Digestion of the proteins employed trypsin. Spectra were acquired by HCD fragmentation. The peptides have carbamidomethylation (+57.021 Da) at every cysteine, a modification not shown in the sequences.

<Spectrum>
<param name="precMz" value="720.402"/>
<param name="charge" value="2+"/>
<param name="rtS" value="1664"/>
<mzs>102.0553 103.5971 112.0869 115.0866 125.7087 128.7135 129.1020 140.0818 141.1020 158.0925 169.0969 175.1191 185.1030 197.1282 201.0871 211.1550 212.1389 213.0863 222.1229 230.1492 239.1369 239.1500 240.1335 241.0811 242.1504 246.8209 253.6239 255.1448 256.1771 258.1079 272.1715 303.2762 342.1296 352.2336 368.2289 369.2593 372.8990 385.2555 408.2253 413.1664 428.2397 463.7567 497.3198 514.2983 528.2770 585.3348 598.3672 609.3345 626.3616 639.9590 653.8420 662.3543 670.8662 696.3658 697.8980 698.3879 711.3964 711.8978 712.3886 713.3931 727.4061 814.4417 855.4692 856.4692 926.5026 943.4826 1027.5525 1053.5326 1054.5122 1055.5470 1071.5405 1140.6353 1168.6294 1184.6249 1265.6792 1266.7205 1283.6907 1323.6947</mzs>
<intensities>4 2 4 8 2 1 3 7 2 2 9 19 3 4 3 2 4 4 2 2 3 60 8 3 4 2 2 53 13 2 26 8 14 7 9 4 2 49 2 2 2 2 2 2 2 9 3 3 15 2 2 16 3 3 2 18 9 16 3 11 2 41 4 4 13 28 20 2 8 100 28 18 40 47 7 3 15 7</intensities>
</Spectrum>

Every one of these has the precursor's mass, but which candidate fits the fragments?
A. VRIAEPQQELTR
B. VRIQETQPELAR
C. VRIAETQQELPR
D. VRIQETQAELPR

VRIQETQAELPR, labeled D. How many b and y ions match? 7 for A, 16 for B, 15 for C and 24 for D.

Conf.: very high
Peak labels:
| m/z | ion |
|---|---|
| 102.0553 | imm(E) |
| 112.0869 | imm(R-17) |
| 158.0925 | y1-17 |
| 175.1191 | y1 |
| 201.0871 | int AE |
| 239.1500 | b2-17 |
| 242.1504 | int IQ |
| 255.1448 | y2-17 |
| 256.1771 | b2 |
| 258.1079 | int QE |
| 272.1715 | y2 |
| 352.2336 | b3-17 |
| 368.2289 | y3-17 |
| 369.2593 | b3 |
| 385.2555 | y3 |
| 428.2397 | b7^2 |
| 463.7567 | b8^2 |
| 497.3198 | b4 |
| 514.2983 | y4 |
| 528.2770 | b9^2 |
| 585.3348 | y5 |
| 598.3672 | a5 |
| 609.3345 | b5-17 |
| 626.3616 | b5 |
| 662.3543 | y11-17^2 |
| 670.8662 | y11^2 |
| 696.3658 | y6-17 |
| 711.3964 | parent-18^2 |
| 713.3931 | y6 |
| 727.4061 | b6 |
| 814.4417 | y7 |
| 855.4692 | b7 |
| 856.4692 | b7+i |
| 926.5026 | b8 |
| 943.4826 | y8 |
| 1027.5525 | a9 |
| 1053.5326 | y9-18 |
| 1054.5122 | y9-17 |
| 1055.5470 | b9 |
| 1071.5405 | y9 |
| 1140.6353 | a10 |
| 1168.6294 | b10 |
| 1184.6249 | y10 |
| 1265.6792 | b11 |
| 1323.6947 | y11-17 |